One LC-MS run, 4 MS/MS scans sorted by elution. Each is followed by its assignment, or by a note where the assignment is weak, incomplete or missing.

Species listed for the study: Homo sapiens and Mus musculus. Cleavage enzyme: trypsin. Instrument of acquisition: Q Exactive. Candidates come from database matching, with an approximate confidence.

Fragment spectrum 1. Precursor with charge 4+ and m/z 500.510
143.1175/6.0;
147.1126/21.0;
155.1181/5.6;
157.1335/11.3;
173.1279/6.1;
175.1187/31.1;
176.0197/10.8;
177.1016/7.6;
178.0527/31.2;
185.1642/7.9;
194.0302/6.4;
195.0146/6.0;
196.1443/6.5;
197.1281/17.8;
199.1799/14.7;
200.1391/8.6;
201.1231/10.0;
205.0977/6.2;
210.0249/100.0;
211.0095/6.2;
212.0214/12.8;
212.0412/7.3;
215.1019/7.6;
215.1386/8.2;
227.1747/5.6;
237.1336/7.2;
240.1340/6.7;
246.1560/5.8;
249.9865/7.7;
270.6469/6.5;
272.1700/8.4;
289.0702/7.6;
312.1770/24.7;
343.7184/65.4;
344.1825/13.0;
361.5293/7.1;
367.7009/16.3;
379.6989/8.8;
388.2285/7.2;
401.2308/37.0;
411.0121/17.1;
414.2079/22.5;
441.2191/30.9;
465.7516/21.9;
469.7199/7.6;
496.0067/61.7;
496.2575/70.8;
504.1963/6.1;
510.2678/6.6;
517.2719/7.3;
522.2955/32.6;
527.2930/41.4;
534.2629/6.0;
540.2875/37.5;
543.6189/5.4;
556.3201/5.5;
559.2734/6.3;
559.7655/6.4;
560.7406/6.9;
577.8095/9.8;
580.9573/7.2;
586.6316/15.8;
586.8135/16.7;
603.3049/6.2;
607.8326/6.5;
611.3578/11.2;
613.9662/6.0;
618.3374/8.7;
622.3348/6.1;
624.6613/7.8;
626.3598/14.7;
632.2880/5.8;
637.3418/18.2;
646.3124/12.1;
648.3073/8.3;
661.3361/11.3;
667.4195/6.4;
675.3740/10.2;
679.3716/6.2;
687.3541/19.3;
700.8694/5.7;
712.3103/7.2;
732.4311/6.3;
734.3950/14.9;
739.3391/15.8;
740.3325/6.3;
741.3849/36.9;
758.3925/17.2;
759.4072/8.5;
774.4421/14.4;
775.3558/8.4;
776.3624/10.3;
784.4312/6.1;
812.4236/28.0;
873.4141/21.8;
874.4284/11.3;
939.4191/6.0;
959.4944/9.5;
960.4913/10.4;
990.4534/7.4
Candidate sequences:
  QLERDNAELEN[Deamidated]LIRER [99%]
Observed mass: 1998.011 Da
Explained peaks: 496.2575 = precursor-NH3^4+, 343.7184 = y5^2+, 496.0067 = precursor-H2O^4+, 527.2930 = b4, 401.2308 = y6^2+, 522.2955 = y8^2+, 175.1187 = y1, 414.2079 = b7^2+, 465.7516 = y7^2+, 586.8135 = y9^2+, 739.3391 = b6-NH3, 586.6316 = y14^3+, 577.8095 = y9-H2O^2+, 648.3073 = b11-H2O^2+, 469.7199 = b8-H2O^2+, 510.2678 = b4-NH3, 622.3348 = y10^2+, 784.4312 = y6-NH3, 939.4191 = b8-NH3, 556.3201 = y4-NH3, 543.6189 = y13^3+

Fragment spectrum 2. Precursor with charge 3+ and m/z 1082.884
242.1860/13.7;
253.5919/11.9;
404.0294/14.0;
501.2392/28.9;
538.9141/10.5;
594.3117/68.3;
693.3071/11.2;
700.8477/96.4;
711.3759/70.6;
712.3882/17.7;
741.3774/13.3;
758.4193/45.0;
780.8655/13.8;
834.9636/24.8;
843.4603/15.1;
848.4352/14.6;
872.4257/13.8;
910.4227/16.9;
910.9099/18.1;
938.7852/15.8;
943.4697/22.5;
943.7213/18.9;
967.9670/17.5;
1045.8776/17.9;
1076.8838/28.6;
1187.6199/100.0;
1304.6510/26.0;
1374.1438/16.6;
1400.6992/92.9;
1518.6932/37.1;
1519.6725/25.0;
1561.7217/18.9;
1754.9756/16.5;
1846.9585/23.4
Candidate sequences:
  LKEKTEQETLLLSTAC[Carbamidomethyl]PPTQEHPLPNDR via the M+1 peak [75%]
  LKEKTEQ[Deamidated]ETLLLSTAC[Carbamidomethyl]PPTQEHPLPNDR [15%]
The extra dalton could be deamidation or an isotope peak.
Observed mass: 3245.630 Da (M+1 peak)
Explained peaks, taking the likeliest candidate: 700.8477 = y12^2+, 1400.6992 = y12, 711.3759 = y6, 501.2392 = y4, 1076.8838 = precursor-NH3^3+, 834.9636 = b15-NH3^2+, 712.3882 = b6-NH3, 910.4227 = y16^2+, 843.4603 = b15^2+, 848.4352 = y7, 780.8655 = y13^2+, 242.1860 = b2

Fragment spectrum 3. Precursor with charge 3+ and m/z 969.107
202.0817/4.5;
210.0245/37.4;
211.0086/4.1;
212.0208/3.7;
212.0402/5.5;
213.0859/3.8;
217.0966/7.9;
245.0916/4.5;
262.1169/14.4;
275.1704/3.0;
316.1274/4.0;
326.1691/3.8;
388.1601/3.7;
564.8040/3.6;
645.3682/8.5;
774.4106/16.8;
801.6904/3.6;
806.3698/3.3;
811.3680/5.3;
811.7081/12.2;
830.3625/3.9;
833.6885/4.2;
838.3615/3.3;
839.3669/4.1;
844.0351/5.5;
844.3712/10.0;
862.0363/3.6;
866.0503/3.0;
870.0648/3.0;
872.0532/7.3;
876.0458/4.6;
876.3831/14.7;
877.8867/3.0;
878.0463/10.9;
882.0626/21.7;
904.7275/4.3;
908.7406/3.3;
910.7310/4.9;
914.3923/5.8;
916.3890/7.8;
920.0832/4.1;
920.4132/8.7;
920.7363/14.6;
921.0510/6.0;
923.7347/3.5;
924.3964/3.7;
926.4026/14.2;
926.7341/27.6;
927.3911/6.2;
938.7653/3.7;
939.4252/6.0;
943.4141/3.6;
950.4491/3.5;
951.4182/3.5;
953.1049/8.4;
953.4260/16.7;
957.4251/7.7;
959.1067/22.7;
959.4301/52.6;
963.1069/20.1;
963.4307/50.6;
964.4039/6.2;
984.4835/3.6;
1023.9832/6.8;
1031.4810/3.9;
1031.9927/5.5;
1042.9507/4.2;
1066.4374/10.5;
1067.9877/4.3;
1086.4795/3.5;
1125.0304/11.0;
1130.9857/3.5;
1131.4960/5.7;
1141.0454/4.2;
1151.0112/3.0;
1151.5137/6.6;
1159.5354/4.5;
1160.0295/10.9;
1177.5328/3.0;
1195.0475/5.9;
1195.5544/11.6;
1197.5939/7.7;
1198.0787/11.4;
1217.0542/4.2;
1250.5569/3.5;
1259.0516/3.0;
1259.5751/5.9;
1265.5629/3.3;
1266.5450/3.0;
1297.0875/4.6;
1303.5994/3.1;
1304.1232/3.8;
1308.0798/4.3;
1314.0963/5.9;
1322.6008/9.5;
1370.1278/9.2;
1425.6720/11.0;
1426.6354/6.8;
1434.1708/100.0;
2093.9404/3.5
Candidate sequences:
  FNPDIFSPGVRFPESC[Carbamidomethyl]QDEVRDQK plus a potassium ion in place of a proton (+37.956 Da), site not determined [40%]
  another sequence or form [60%]
Observed mass: 2904.299 Da
Explained peaks: 963.4307 = precursor-NH3^3+, 882.0626 = y22^3+, 963.1069 = precursor-H2O^3+, 774.4106 = y6, 262.1169 = b2, 1160.0295 = y19^2+, 1066.4374 = b18^2+, 1322.6008 = y22^2+, 920.4132 = y23^3+ isotope, 645.3682 = y5, 916.3890 = y14^2+, 957.4251 = y15-NH3^2+, 1151.5137 = y19-NH3^2+, 1314.0963 = y22-NH3^2+, 1131.4960 = b19^2+ isotope, 245.0916 = b2-NH3, 1159.5354 = y9-H2O, 1042.9507 = y17^2+, 920.0832 = y23^3+, 326.1691 = internal PDI, 1130.9857 = b19^2+, 1086.4795 = y18^2+, 1265.5629 = y21-NH3^2+, 275.1704 = y2, 1177.5328 = y9, 1151.0112 = y19-H2O^2+

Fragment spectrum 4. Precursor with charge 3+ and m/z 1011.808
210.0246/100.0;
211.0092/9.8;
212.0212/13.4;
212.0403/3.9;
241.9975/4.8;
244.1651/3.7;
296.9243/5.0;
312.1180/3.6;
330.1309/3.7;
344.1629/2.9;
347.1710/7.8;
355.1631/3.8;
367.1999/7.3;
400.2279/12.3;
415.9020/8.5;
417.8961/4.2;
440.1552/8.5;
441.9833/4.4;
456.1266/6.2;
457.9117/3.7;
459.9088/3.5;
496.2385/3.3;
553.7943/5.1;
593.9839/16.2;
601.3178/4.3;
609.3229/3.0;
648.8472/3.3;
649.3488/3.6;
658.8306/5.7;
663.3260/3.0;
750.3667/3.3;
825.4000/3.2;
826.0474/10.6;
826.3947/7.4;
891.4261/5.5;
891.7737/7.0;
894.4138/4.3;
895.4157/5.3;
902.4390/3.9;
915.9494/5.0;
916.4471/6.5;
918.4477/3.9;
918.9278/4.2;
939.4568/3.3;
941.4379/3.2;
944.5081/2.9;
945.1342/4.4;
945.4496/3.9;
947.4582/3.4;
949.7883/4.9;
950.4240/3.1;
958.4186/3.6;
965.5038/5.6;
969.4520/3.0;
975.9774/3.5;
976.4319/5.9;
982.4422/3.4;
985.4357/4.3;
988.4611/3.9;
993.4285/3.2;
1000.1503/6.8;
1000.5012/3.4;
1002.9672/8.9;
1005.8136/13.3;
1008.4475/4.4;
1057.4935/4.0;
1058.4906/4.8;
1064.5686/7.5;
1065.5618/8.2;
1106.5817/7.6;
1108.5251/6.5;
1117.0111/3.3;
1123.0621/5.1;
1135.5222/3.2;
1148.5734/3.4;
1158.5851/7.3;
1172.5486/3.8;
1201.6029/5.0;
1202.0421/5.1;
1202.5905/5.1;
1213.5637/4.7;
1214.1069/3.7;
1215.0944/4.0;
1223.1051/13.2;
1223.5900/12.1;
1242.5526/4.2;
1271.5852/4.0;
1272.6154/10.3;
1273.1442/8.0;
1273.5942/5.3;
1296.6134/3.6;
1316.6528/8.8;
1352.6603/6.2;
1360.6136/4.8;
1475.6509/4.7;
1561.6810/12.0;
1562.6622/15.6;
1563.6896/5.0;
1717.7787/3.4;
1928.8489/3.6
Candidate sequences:
  EAEC[Carbamidomethyl]VEADSGRLASELN[Deamidated]HVQEVLEGYK [98%]
Observed mass: 3032.402 Da
Explained peaks: 1005.8136 = precursor-H2O^3+, 1223.1051 = y22^2+, 1316.6528 = y11, 1065.5618 = y19^2+, 1064.5686 = y9, 1158.5851 = y21^2+, 367.1999 = y3, 1352.6603 = y24^2+, 976.4319 = b18-H2O^2+, 658.8306 = y11^2+, 965.5038 = y8, 1123.0621 = y20^2+, 1475.6509 = b14, 985.4357 = b18^2+, 601.3178 = y10^2+, 330.1309 = b3, 1214.1069 = y22-H2O^2+, 312.1180 = b3-H2O, 1717.7787 = b16, 496.2385 = y4, 609.3229 = y5